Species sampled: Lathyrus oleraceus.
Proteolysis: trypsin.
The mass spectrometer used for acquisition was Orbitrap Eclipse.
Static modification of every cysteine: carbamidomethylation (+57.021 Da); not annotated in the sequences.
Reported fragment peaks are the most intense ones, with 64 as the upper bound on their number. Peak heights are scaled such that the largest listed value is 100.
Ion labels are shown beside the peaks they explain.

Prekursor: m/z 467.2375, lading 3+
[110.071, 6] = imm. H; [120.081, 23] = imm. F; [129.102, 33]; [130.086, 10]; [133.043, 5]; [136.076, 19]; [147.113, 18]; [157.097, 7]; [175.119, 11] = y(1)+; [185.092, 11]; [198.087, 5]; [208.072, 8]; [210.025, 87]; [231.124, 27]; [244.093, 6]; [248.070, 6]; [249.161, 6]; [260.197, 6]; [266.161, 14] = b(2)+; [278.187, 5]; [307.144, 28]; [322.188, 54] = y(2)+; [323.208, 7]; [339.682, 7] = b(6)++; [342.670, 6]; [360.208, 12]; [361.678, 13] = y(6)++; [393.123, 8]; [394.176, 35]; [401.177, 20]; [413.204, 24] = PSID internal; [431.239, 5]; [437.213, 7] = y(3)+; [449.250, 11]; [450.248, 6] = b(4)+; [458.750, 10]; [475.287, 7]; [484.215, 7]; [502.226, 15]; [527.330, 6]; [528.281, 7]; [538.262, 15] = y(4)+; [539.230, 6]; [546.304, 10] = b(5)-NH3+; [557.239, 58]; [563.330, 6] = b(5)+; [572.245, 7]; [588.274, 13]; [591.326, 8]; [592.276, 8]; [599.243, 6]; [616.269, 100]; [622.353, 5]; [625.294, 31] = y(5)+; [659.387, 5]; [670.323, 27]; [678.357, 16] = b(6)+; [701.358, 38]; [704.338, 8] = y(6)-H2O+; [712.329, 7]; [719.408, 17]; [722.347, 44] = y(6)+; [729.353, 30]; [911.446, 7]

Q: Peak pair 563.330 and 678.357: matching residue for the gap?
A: The gap equals 115.027 and corresponds to aspartate (D), which has a residue mass of 115.027.

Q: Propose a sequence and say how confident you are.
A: KHPSIDPSTDFR
Confidence: 99%
Apparently also in the isolation window: REDTNILYSCK/3 at m/z 466.89, with y(1)+ 147.113, y(2)+ 307.144, y(3)+ 394.176, b(3)+ 401.177, b(4)+ 502.226, y(4)+ 557.239, b(5)+ 616.269, y(5)+ 670.323, b(6)+ 729.353